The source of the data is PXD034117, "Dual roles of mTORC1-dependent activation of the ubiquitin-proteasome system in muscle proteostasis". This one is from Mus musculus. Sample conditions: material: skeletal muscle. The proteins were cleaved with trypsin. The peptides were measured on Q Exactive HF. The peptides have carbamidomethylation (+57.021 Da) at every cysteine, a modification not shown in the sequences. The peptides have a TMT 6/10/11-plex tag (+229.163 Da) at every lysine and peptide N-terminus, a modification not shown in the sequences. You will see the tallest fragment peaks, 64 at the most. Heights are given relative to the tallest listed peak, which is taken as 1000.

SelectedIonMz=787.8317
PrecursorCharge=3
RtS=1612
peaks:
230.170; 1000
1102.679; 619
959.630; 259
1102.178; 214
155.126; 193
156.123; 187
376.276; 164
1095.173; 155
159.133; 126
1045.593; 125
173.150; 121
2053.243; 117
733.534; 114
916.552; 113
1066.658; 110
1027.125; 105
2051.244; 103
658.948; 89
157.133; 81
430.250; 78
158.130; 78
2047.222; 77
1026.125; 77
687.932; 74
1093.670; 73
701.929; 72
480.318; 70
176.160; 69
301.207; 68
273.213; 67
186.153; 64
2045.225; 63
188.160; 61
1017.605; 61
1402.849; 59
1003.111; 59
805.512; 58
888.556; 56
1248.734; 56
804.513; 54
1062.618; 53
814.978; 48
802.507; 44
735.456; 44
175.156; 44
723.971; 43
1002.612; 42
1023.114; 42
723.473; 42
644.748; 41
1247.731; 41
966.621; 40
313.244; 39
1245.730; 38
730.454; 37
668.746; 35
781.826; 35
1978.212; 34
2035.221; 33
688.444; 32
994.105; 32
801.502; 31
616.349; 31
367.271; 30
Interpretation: AEKEEKPEKK (very strong, 99%)
Formula: C92[13C]20H190N19[15N]5O29 | Intensity explained: 43% | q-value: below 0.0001 | Source protein: Triadin (Trdn, E9Q9K5) | Residues: 149-158 | Order not fixed by the main ion series: K3-E4, P7-E8
Fragment ions:
- tag ion, 230.170
- a1, 273.213
- b1, 301.207
- y2++, 367.271
- y1, 376.276
- b2, 430.250
- y4++, 480.318
- internal EKE, 616.349
- y8+++, 644.748
- y5++, 658.948
- b6++, 701.929
- y6++, 723.473
- y6++ isotope, 723.971
- y2, 733.534
- prec-H2O+++, 781.826
- b8++, 814.978
- a4, 888.556
- b4, 916.552
- y4, 959.630
- y8++, 966.621
- a5, 1017.605
- b5, 1045.593
- b6, 1402.849